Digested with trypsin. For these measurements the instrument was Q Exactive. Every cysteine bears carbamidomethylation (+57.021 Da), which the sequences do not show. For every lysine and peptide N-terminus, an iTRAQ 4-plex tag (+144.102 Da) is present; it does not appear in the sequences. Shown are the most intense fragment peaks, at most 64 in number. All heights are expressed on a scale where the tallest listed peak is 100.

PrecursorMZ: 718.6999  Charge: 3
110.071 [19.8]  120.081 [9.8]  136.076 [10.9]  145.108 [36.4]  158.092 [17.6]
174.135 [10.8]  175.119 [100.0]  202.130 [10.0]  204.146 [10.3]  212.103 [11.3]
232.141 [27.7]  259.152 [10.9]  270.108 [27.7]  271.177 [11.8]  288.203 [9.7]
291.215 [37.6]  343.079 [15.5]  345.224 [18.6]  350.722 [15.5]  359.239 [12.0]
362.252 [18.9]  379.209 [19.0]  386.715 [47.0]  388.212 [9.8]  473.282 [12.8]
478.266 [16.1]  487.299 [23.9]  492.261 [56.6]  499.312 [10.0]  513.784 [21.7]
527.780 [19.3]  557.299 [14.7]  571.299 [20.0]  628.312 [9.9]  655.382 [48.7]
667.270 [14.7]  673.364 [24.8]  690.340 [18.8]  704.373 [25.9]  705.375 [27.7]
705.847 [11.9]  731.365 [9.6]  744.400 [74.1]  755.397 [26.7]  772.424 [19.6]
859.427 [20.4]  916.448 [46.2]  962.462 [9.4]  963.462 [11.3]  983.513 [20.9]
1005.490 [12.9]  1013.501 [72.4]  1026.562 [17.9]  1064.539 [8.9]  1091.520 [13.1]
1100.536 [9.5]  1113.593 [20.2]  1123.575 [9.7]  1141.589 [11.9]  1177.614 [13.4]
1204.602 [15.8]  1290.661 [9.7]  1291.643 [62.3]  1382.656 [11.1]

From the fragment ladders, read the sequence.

A precursor at m/z 718.6999 with charge 3+ means a neutral mass of 2153.078 Da.

y series, reading in from the C-terminus, initial value water plus a proton (19.018):
y1 175.119: +156.101 = R
y2 288.203: +113.084 = L/I
y3 359.239: +71.036 = A
y4 487.299: +128.060 = Q
y ion 673.364: +186.065 = a gap that fits W, or A + D, or E + G (order open)
y ion 744.400: +71.036 = A
y ion 859.427: +115.027 = D
y ion 916.448: +57.021 = G
y ion 1013.501: +97.053 = P
y ion 1100.536: +87.035 = S
y ion 1382.656: +282.120 = a gap of unknown composition
Mass difference, last y ion to MH+: 771.43 = a gap of unknown composition

Start at 1.007 (a proton) and follow the b series from the N-terminus:
b1 202.130: +201.123 = G with the terminal +144.10
b2 388.212: +186.082 = W
b ion 772.424: +384.212 = a gap of unknown composition
b ion 983.513: +211.089 = a gap that fits N + P (order open)
b ion 1141.589: +158.076 = a gap that fits A + S, or G + T (order open)

The complement of y 1100.536 lies 71.04 from b 983.513: A

Sequence with mass gaps: GW(384.212 Da)(211.089 Da)ASPGDA(186.065 Da)QALR. L is written for L/I.

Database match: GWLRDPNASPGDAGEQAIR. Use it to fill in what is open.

The gap of 384.212 is LRD, calculated 384.212.
The gap of 211.089 is PN, calculated 211.096.
The gap of 186.065 is GE, calculated 186.064.
Total: 2153.074 Da calculated, 2153.078 Da from the precursor.

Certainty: 99%
Peak assignments:
145.108  intact tag
158.092  y1-NH3
174.135  a1
175.119  y1
202.130  b1
212.103  int. PN
270.108  int. PGD
271.177  y2-NH3
288.203  y2
359.239  y3
386.715  b5^2
388.212  b2
487.299  y4
492.261  b7^2
527.780  b8^2
571.299  b9^2
673.364  y6
705.847  b12^2
744.400  y7
755.397  b5-NH3
772.424  b5
859.427  y8
916.448  y9
983.513  b7
1013.501  y10
1100.536  y11
1113.593  a9
1123.575  b9-H2O
1141.589  b9
1382.656  y14